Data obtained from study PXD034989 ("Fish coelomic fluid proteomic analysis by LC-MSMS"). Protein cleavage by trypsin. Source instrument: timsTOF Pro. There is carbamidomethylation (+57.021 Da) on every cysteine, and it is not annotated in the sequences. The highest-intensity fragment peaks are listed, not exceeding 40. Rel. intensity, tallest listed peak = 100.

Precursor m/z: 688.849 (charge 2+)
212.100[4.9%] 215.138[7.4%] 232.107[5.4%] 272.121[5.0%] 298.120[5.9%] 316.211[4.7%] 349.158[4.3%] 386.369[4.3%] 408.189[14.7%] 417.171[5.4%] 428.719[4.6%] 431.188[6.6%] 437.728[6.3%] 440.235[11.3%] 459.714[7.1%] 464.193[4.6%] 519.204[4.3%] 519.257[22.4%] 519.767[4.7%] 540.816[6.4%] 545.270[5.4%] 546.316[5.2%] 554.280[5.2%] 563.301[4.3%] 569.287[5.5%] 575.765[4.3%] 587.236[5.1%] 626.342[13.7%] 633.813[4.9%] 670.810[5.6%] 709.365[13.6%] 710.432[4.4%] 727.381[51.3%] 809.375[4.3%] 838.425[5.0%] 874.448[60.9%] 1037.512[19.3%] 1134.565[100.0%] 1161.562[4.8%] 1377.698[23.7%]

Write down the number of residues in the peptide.
Its length is 11 residues.

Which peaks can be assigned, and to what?
y9 at 1134.565 | y7 at 874.448 | y6 at 727.381 | y8++ at 519.257 | y8 at 1037.512 | internal PYF at 408.189 | y6-H2O at 709.365 | y3 at 440.235 | a2 at 215.138 | y7++ at 437.728 | y7-H2O++ at 428.719

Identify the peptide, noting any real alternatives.
LEPYFTSVHQR
Chance of being right: 99%
Could also be: n/a

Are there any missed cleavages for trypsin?
Missed cleavages: none.